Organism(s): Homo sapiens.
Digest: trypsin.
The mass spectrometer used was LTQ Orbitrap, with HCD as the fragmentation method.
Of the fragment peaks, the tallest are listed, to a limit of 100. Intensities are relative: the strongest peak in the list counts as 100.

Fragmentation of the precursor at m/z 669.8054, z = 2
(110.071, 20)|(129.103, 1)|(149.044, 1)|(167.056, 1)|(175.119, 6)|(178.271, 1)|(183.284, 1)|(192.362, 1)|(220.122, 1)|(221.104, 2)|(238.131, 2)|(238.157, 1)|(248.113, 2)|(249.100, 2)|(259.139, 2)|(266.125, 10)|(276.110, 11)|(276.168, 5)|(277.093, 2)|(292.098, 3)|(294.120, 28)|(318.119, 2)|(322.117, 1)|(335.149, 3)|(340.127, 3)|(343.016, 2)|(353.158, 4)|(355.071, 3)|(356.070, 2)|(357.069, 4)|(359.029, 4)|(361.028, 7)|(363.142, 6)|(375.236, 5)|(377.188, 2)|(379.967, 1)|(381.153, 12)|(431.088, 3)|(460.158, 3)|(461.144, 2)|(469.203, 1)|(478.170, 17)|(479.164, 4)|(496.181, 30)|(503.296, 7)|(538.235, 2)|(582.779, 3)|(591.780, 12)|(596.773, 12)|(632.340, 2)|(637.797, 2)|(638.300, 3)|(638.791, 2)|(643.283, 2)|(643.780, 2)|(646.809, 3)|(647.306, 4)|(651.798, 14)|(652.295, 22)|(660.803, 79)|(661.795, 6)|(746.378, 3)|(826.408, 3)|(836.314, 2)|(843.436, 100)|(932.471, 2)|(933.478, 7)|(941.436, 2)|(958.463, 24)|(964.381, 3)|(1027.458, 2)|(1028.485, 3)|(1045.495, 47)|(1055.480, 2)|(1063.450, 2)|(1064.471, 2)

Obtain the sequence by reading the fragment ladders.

In neutral form, the 2+ precursor at m/z 669.8054 has a mass of 1337.596 Da.

y ladder from the C-terminus, baseline water + proton = 19.018:
y1 175.119: +156.101 = R
y2 276.168: +101.049 = T
y3 375.236: +99.068 = V
y4 503.296: +128.060 = Q
y5 632.340: +129.044 = E
y6 746.378: +114.038 = N
y7 843.436: +97.058 = P
y8 958.463: +115.027 = D
y9 1045.495: +87.032 = S
Interval from the last y ion to the full peptide (MH+): 293.11 = a gap that this step does not resolve

Stepping through the b ions from the N-terminus, beginning from a proton (1.007):
b? 294.120: +293.113 = a gap that this step does not resolve
b? 381.153: +87.033 = S
b? 496.181: +115.028 = D
b? 836.314: +340.133 = a gap that this step does not resolve
b? 964.381: +128.067 = Q
b? 1063.450: +99.069 = V
Going from the last b ion to the whole peptide (MH+ minus water): 257.14 = tentatively E + K, or R + T, order unknown

These singly charged ions give only part of the sequence: <293.113>SDPNEQVTR.

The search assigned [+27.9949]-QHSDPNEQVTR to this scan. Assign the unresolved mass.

[+27.9949]-QH accounts for the 293.113 gap (calc. 293.112).
Total: 1337.596 Da calculated, 1337.596 Da from the precursor.

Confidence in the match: fairly confident
Peak labels:
mz,ion
175.119,y1
276.168,y2
375.236,y3
503.296,y4
632.340,y5
746.378,y6
843.436,y7
958.463,y8
1045.495,y9
591.780,y10++
294.120,b2
381.153,b3
496.181,b4
836.314,b7
964.381,b8
1063.450,b9
259.139,y2-NH3
826.408,y7-NH3
941.436,y8-NH3
582.779,y10-H2O++
276.110,b2-H2O
277.093,b2-NH3
363.142,b3-H2O
478.170,b4-H2O
266.125,a2
353.158,a3
660.803,prec-H2O++
322.117,int(HSD-H2O)
340.127,int(HSD)
469.203,int(PNEQ)
110.071,imm. H